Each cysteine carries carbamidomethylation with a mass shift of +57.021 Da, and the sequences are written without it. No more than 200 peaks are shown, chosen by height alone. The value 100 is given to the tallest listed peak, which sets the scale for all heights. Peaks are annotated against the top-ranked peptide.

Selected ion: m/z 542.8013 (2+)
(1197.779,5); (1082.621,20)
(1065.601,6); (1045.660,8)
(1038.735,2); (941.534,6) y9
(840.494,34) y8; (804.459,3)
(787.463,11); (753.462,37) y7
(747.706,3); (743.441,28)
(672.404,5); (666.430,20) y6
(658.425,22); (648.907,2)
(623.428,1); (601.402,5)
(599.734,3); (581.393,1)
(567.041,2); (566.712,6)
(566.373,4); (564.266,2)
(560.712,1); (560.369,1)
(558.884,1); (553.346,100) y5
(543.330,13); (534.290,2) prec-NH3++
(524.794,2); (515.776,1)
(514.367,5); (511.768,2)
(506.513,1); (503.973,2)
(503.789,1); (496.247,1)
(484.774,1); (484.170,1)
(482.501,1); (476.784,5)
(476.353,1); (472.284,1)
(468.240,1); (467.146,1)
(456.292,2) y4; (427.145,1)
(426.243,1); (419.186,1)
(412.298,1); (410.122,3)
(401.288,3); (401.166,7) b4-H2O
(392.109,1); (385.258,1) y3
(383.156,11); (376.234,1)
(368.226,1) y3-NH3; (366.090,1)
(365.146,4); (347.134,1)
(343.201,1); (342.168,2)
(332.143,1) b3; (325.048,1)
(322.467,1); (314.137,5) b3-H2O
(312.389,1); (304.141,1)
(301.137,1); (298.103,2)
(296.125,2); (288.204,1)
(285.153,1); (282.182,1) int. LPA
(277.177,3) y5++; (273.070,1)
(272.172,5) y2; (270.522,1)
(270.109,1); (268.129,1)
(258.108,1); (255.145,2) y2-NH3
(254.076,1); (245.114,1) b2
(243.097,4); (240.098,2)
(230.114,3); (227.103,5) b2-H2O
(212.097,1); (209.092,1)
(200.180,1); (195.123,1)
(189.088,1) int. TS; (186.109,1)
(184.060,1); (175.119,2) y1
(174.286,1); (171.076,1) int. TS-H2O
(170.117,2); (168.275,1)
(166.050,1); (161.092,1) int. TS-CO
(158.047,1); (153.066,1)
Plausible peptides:
1. [Acetyl]-TTSSLPAIPR: 99%
Elemental formula: C47H81N13O16 | Theoretical neutral mass: 1083.5924 Da | Precursor error: -4.0 ppm | Bonds covered: 9 of 9 | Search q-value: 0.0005 | Protein: NADP-dependent oxidoreductase domain-containing protein (LOC112279284, A9TBB5) | Residues: 2-11 | Neutral mass: 1083.588 Da | Residues the ladder does not order: none

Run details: Species of origin: Physcomitrium patens. Enzyme used for proteolysis: trypsin. What were the spectra measured on? LTQ Orbitrap Velos.